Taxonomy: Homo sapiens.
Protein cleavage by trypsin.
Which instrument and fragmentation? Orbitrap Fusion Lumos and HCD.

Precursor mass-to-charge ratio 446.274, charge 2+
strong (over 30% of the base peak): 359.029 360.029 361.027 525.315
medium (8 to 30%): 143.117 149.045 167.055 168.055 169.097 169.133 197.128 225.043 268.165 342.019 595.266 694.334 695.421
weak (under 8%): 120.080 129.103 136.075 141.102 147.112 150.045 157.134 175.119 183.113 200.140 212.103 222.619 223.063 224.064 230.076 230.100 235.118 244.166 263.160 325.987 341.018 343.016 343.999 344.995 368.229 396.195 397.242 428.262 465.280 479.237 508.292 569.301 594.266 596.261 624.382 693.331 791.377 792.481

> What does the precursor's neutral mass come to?
Multiplying (m/z − 1.00728) by 2 gives a neutral mass of 890.533 Da.

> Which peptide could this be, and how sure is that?
VPAVPPGVR
P(correct): 0.99
Other contenders: none close

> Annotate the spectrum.
mz,ion
525.315,y5
268.165,b3
169.133,a2
695.421,y7
197.128,b2
624.382,y6
428.262,y4
263.160,y5 2+
508.292,y5-NH3
175.119,y1
792.481,y8